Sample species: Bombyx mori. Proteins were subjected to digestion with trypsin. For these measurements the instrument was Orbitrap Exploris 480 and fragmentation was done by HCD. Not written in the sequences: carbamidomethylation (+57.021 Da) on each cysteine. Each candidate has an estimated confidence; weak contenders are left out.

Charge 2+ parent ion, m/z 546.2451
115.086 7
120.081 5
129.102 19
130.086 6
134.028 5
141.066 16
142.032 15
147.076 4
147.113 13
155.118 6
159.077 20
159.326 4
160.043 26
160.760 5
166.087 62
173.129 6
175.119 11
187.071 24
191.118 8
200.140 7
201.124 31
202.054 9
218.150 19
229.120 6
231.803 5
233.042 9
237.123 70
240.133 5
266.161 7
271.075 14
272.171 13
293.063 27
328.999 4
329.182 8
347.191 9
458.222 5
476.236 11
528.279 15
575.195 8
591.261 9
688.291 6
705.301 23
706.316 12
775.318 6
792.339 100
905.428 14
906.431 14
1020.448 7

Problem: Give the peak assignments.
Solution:
129.102  y1-18
130.086  y1-17
147.113  y1
159.077  a2
187.071  b2
200.140  y2-18
201.124  y2-17
218.150  y2
229.120  internal DI
329.182  y3-18
347.191  y3
458.222  y4-18
476.236  y4
591.261  y5
705.301  y6
775.318  y7-17
792.339  y7
905.428  y8
906.431  y8 iso1
1020.448  y9

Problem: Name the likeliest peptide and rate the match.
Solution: ADISNDEEAK
Estimated probability: 99%
Next best: none

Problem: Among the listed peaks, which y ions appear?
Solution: y1, y2, y3, y4, y5, y6, y7, y8 and y9.